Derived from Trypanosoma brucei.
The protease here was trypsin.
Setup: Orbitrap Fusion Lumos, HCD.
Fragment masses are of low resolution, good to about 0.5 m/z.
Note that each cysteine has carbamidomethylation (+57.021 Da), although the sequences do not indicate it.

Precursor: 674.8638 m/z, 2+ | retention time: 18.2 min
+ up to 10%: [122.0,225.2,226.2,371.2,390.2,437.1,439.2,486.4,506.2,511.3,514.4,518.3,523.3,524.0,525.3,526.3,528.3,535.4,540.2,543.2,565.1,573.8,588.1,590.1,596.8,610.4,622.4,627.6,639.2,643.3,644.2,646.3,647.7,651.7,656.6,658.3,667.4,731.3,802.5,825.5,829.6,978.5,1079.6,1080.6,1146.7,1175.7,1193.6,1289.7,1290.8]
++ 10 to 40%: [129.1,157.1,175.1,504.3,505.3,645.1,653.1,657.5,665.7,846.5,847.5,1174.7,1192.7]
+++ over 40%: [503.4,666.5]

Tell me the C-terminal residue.
R, that is, arginine.

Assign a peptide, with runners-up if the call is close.
#1 RITTATSDKAER: 99%

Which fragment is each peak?
  129.1 a1
  175.1 y1
  371.2 b3
  486.4 y4-NH3
  503.4 y4
  504.3 y4 M+1
  514.4 b10-H2O^2
  525.3 b5-H2O
  596.8 y11^2
  665.7 p-H2O^2
  731.3 b7
  829.6 b8-NH3
  846.5 b8
  847.5 b8 M+1
  978.5 y9
  1079.6 y10
  1080.6 y10 M+1
  1146.7 a11
  1174.7 b11
  1192.7 y11
  1193.6 y11 M+1